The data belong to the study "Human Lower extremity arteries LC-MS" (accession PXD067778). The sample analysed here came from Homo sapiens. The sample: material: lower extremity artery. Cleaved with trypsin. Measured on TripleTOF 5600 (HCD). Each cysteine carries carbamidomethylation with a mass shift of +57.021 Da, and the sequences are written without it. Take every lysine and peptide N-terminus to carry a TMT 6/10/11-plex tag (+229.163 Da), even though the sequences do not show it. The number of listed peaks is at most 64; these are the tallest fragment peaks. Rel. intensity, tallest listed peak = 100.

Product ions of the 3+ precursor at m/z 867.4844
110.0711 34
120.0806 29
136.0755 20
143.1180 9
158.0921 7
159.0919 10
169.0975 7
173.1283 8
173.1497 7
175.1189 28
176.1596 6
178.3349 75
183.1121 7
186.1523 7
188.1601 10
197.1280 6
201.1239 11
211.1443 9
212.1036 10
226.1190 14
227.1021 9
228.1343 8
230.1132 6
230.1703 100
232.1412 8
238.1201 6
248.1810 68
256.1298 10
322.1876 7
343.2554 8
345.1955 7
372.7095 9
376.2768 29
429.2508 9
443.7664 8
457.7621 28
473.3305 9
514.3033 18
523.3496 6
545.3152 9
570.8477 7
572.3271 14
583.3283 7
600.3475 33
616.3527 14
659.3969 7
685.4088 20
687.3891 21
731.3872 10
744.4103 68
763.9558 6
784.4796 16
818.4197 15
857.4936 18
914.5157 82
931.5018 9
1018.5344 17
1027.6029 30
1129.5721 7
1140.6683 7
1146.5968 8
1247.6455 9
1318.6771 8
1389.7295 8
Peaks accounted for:
* 175.1189 = y1 +R
* 232.1412 = y2 +G
* 600.3475 = y6
* 731.3872 = y7 +M
* 818.4197 = y8 +S
* 931.5018 = y9 +L
* 1018.5344 = y10 +S
* 1146.5968 = y11 +Q
* 1247.6455 = y12 +T
* 1318.6771 = y13 +A
* 1389.7295 = y14 +A
* 345.1955 = b1 +D
* 545.3152 = b3 +LS
* 616.3527 = b4 +A
* 687.3891 = b5 +A
* 744.4103 = b6 +G
* 857.4936 = b7 +I
* 914.5157 = b8 +G
* 1027.6029 = b9 +L
* 158.0921 = y1-NH3
* 583.3283 = y6-NH3
* 1129.5721 = y11-NH3
* 659.3969 = a5
* 212.1036 = internal SAA-H2O
* 228.1343 = internal GIG
* 230.1132 = internal SAA
* 238.1201 = internal PAS-H2O
* 256.1298 = internal PAS
* 230.1703 = whole tag
Best match: DLSAAGIGLLAAATQSLSMPASLGR
How sure: 99%
Modified residues: only the fixed ones
Formula: C109[13C]4H195N30[15N]O36S
Calculated monoisotopic mass: 2599.4206 Da
Mass error: +4.1 ppm
Share of listed intensity explained: 51%
Backbone bonds with an ion: 19 of 24
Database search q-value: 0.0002
From protein: Matrin-3 (MATR3, P43243)
Location: 20-44
Residues whose order the peaks leave open: L2-S3, L10-A11, P20-L23